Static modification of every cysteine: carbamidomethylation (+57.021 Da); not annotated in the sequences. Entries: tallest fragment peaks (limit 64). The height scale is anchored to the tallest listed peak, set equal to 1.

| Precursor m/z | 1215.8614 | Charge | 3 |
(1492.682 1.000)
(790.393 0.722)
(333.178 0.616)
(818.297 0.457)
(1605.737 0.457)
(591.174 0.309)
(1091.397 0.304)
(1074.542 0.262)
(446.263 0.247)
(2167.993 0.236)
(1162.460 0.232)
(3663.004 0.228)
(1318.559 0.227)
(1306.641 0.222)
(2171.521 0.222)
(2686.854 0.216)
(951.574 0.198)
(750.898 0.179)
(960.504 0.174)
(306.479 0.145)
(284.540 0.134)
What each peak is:
y3 +GEK: 333.178
y4 +I: 446.263
y7 +NTE: 790.393
y9 +GI: 960.504
y10 +N: 1074.542
y12 +MT: 1306.641
y14 +GE: 1492.682
b5: 591.174
b7 +QV: 818.297
b10 +MAA: 1091.397
b11 +A: 1162.460
Candidate sequences: {"DCEDAQVMAAAQAACADDFIGEMTNGINTEIGEK": "90%"}
Molecular formula: C147H233N41O59S4; Calculated monoisotopic mass: 3644.5375 Da; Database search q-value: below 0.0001; Source protein: Antigen peptide transporter 2 (Tap2, P36371); Taxon: Mus musculus; Neutral mass: 3644.562 Da

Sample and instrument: The sample is from Mus musculus. Sample details: strain: EL4; tumor type: T cell lymphoma; extract: membrane-enriched fraction. Peptides were produced with trypsin as the protease. The measurements used Q Exactive as the mass spectrometer and HCD for fragmentation.